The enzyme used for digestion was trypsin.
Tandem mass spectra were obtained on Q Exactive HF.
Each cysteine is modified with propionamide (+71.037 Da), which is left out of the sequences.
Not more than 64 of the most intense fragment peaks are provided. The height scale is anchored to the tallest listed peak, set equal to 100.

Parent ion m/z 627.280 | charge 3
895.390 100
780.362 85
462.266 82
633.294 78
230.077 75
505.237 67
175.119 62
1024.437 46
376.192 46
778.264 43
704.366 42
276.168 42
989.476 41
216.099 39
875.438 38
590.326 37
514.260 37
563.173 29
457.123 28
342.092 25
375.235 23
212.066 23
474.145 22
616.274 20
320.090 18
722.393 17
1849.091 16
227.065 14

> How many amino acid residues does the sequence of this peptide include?
Residue count: 17.

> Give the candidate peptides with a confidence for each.
SQGDM[Oxidation]QDLNGNNQSVTR
Confidence in the match: 0.99
Also possible: none found

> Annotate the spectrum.
175.119 y1, 216.099 b2, 276.168 y2, 320.090 int. GDM[Oxidation], 375.235 y3, 462.266 y4, 590.326 y5, 704.366 y6, 778.264 b7, 875.438 y8, 989.476 y9
Probably mixed in: DNEDFQESNR, charge 2, m/z 627.25; its peaks: 230.077 b2, 376.192 y3, 474.145 b4, 505.237 y4, 633.294 y5, 780.362 y6, 895.390 y7, 1024.437 y8